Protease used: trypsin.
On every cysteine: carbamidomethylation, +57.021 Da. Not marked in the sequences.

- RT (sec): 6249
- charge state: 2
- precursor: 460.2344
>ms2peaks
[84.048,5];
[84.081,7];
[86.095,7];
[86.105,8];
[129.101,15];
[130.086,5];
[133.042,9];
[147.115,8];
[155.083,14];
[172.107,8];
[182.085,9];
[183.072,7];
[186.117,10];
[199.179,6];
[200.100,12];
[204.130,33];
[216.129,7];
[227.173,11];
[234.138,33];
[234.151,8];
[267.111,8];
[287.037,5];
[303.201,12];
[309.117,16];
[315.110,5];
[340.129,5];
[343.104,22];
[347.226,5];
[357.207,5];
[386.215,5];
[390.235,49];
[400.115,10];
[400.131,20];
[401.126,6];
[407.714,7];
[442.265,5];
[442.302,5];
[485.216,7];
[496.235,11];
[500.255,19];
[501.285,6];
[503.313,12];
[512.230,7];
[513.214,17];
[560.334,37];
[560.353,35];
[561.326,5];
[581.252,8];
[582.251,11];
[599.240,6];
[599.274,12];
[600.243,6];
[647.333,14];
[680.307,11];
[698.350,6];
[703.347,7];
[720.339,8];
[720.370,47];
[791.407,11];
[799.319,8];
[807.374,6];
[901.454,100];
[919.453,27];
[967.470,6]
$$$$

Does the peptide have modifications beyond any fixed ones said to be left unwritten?
None to report.

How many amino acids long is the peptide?
9 residues in total.

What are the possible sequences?
1) QACGLSVGK | 99%

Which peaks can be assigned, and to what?
y4 390.24, y7 720.37, y6 560.33, b3-NH3 343.10, b4-NH3 400.13, b5-NH3 513.21, y1-H2O 129.10, b2 200.10, y5 503.31, y3 303.20, y8 791.41, C(cam) immonium 133.04, y1 147.12, a2 172.11, K-NH3 immonium 84.08, L/I immonium 86.10, b5-H2O 512.23, y7-NH3 703.35, b6-NH3 600.24, y1-NH3 130.09

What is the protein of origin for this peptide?
Single-stranded-DNA-specific exonuclease RecJ (B0X41_03870, A0AB36KG21, Helicobacter pylori), residues 382 to 390; it is shared, with other genes numbering 11.

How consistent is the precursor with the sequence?
The theoretical value, m/z 460.2369, yields a relative error of -5.5 ppm.